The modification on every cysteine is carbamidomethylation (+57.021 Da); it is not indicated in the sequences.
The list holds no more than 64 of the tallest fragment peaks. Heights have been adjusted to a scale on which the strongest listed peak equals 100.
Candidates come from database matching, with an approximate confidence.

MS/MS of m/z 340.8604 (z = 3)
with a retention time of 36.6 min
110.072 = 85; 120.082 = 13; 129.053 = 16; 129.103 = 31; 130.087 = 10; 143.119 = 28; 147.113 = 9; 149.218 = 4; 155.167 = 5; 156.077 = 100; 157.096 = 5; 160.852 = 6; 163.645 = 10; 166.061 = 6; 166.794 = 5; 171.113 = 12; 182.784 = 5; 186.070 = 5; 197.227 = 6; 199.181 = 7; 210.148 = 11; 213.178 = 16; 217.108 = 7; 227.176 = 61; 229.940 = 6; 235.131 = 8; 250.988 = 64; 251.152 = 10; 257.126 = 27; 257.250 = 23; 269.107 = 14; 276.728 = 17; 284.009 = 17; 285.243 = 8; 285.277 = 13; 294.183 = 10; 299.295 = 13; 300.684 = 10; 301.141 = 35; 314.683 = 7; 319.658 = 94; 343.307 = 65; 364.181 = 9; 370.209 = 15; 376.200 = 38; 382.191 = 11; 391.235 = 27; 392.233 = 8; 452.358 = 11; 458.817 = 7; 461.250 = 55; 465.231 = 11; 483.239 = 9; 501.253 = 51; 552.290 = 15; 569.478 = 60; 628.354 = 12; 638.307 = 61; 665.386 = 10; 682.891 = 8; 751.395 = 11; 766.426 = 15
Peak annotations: imm(H) = 110.072, a2 = 129.103, GL-CO internal = 143.119, y1 = 156.077, b2 = 157.096, GL internal = 171.113, LI-CO internal = 199.181, LI internal = 227.176, IH internal = 251.152, y2 = 257.126, HM internal = 269.107, y5²⁺ = 319.658, y3 = 370.209, y6²⁺ = 376.200, IHM internal = 382.191, y8²⁺ = 461.250, y4-H2O = 483.239, y4 = 501.253, y5 = 638.307, y6 = 751.395
Proposed peptides: {"VGLIHMLTH": "99%"}
Elemental formula: C46H77N13O11S | Monoisotopic mass: 1019.5586 Da | Mass error: +0.7 ppm | Explained intensity: 54% | Backbone bonds with an ion: 8 of 8 | Species: Homo sapiens | Measured neutral mass: 1019.559 Da

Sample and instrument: The sample was prepared from Homo sapiens. Fragmentation was done with HCD.